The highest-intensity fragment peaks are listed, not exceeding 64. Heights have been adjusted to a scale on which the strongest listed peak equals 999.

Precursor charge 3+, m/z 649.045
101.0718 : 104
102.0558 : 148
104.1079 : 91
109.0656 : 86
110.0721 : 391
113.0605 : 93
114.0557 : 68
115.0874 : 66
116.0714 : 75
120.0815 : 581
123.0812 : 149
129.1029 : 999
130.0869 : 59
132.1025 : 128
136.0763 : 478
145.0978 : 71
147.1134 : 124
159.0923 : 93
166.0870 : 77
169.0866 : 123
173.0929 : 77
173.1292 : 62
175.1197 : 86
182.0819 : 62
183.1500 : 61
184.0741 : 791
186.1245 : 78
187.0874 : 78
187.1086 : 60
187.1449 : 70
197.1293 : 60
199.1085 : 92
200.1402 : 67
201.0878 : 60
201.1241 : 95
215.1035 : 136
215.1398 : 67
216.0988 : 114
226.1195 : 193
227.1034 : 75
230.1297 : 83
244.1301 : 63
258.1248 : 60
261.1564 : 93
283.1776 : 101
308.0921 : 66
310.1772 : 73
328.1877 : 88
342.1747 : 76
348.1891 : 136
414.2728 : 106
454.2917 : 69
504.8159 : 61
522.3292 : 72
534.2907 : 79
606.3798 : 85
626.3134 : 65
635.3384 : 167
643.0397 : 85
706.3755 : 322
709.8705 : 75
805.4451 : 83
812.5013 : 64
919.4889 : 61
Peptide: (ac)-ATLLRSKLTNVATSVSNK [99%]
Modified residues: acetylation on the N-terminus; Theoretical neutral mass: 1944.1004 Da; Explained intensity: 34%; Bond coverage: 12 of 17; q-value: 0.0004; Species: Mus musculus
Peak assignments:
101.0718 : 104 [unassigned]
102.0558 : 148 [unassigned]
104.1079 : 91 [unassigned]
109.0656 : 86 [unassigned]
110.0721 : 391 [unassigned]
113.0605 : 93 [unassigned]
114.0557 : 68 [b1]
115.0874 : 66 [unassigned]
116.0714 : 75 [unassigned]
120.0815 : 581 [unassigned]
123.0812 : 149 [unassigned]
129.1029 : 999 [y1-H2O]
130.0869 : 59 [y1-NH3]
132.1025 : 128 [unassigned]
136.0763 : 478 [unassigned]
145.0978 : 71 [unassigned]
147.1134 : 124 [y1]
159.0923 : 93 [unassigned]
166.0870 : 77 [y3-NH3^2]
169.0866 : 123 [unassigned]
173.0929 : 77 [unassigned]
173.1292 : 62 [unassigned]
175.1197 : 86 [unassigned]
182.0819 : 62 [unassigned]
183.1500 : 61 [unassigned]
184.0741 : 791 [unassigned]
186.1245 : 78 [unassigned]
187.0874 : 78 [unassigned]
187.1086 : 60 [a2]
187.1449 : 70 [unassigned]
197.1293 : 60 [unassigned]
199.1085 : 92 [unassigned]
200.1402 : 67 [unassigned]
201.0878 : 60 [unassigned]
201.1241 : 95 [unassigned]
215.1035 : 136 [b2]
215.1398 : 67 [unassigned]
216.0988 : 114 [unassigned]
226.1195 : 193 [unassigned]
227.1034 : 75 [unassigned]
230.1297 : 83 [unassigned]
244.1301 : 63 [y2-NH3]
258.1248 : 60 [unassigned]
261.1564 : 93 [y2]
283.1776 : 101 [unassigned]
308.0921 : 66 [unassigned]
310.1772 : 73 [b3-H2O]
328.1877 : 88 [b3]
342.1747 : 76 [unassigned]
348.1891 : 136 [y3]
414.2728 : 106 [unassigned]
454.2917 : 69 [b8-H2O^2]
504.8159 : 61 [b9-H2O^2]
522.3292 : 72 [unassigned]
534.2907 : 79 [y5]
606.3798 : 85 [unassigned]
626.3134 : 65 [unassigned]
635.3384 : 167 [y6]
643.0397 : 85 [prec-H2O^3]
706.3755 : 322 [y7]
709.8705 : 75 [unassigned]
805.4451 : 83 [y8]
812.5013 : 64 [b7]
919.4889 : 61 [y9]

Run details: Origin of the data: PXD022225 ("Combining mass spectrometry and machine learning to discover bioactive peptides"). The sample was prepared from Mus musculus. Experimental condition: material: brain; strain: C57BL/KS; genotype: Lepr db/+; health: lean control; time: age 15 weeks. These peptides were analyzed without prior protease digestion. The fragmentation method was HCD.